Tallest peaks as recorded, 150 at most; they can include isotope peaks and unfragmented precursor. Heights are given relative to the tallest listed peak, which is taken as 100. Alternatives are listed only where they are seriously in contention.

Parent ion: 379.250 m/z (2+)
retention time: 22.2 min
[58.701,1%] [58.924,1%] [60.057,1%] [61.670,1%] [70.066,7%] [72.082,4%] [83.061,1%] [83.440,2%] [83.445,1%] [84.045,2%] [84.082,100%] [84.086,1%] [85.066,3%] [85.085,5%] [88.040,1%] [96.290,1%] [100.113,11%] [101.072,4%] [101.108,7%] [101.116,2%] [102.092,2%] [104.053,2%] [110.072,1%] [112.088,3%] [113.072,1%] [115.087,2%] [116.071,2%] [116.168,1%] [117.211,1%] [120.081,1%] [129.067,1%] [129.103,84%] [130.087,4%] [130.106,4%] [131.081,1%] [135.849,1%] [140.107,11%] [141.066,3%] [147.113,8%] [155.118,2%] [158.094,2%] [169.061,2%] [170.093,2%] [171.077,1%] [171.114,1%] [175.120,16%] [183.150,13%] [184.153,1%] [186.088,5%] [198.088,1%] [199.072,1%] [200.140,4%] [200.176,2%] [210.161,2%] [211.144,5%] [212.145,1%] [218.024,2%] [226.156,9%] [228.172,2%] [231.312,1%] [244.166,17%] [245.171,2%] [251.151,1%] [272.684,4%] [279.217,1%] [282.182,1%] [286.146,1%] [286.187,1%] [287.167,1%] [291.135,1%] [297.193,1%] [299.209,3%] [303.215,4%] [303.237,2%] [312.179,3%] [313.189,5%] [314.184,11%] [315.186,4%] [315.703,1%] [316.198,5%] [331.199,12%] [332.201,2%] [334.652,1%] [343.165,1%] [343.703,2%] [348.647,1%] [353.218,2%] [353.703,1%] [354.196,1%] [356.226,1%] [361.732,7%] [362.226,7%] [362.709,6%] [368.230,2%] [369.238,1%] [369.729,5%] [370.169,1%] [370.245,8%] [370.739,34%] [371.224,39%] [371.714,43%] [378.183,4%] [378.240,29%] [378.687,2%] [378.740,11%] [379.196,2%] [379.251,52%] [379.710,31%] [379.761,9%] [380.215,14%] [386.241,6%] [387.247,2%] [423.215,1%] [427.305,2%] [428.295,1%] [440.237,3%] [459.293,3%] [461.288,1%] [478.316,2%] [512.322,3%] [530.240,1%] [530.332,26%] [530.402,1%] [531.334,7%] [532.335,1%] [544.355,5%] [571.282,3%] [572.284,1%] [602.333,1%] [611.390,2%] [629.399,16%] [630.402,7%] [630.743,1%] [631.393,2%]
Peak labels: 147.113 = y1 +K, 244.166 = y2 +P, 331.199 = y3 +S, 459.293 = y4 +K, 530.332 = y5 +A, 629.399 = y6 +V, 228.172 = b2 +KV, 299.209 = b3 +A, 427.305 = b4 +K, 611.390 = b6 +SP, 129.103 = y1-H2O, 130.087 = y1-NH3, 226.156 = y2-H2O, 313.189 = y3-H2O, 512.322 = y5-H2O, 210.161 = b2-H2O, 211.144 = b2-NH3, 282.182 = b3-NH3, 297.193 = b6-H2O 2+, 101.108 = a1, 200.176 = a2, 370.245 = precursor-H2O 2+, 370.739 = precursor-NH3 2+, 379.251 = precursor 2+, 386.241 = int VAKS, 70.066 = immonium P, 72.082 = immonium V, 84.082 = immonium K-NH3, 85.085 = immonium K-NH3 isotope, 130.106 = y1-H2O isotope, 245.171 = y2 isotope, 332.201 = y3 isotope, 387.247 = int VAKS isotope, 531.334 = y5 isotope, 532.335 = y5 2nd isotope, 630.402 = y6 isotope
Top candidate: KVAKSPK [confident, 99%]
Modified residues: none
Formula: C34H64N10O9
Theoretical neutral mass: 756.4858 Da
Bonds covered: 6 of 6
Measured neutral mass: 756.485 Da
Order taken from the database: none

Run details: The origin of the sample is Homo sapiens. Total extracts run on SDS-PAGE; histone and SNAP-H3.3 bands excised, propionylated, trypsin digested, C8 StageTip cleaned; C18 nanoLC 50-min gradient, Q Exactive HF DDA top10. Sample details: strain: U2OS; material: cells (histone gel bands from total extract). The proteins underwent trypsin digestion. The instrument was Q Exactive HF, and the fragmentation method was HCD.